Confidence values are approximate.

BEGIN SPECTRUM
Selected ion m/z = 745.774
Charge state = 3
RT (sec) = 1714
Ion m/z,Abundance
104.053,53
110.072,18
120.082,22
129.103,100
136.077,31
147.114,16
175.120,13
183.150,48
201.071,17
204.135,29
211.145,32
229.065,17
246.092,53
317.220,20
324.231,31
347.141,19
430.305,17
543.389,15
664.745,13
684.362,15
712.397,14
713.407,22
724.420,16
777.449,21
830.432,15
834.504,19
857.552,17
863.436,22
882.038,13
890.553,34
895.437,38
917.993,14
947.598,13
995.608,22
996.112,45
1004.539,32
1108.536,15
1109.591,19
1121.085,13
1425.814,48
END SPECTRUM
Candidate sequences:
1. MNPILLKPTGQANSQVILLGK [very high, 99%]
Modifications: none
Calculated mass: 2234.2821 Da
Backbone bonds with an ion: 9 of 20
From protein: Cobyric acid synthase (cobQ, A0A8S0W8L8)
Species: Acididesulfobacillus acetoxydans
Observed mass: 2234.300 Da
Ion assignments: 104.053 M immonium; 129.103 y1-H2O; 147.114 y1; 204.135 y2; 229.065 b2-NH3; 246.092 b2; 317.220 y3; 324.231 int. PIL; 430.305 y4; 543.389 y5; 713.407 y14++; 857.552 y8; 882.038 y17-NH3++; 890.553 y17++; 995.608 y19++; 996.112 y19++ isotope; 1425.814 y14

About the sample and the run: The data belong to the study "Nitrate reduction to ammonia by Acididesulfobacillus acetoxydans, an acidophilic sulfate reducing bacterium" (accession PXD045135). Organism of origin: Acididesulfobacillus acetoxydans. The sample: strain: DSM 29876; material: cells; medium: anoxic basal medium with glycerol and yeast extract; time: mid-exponential phase; treatment: nitrate as electron acceptor (20 mM nitrate). Enzymatic digestion was performed using trypsin. Fragment spectra were generated by HCD and measured on Orbitrap Exploris 480.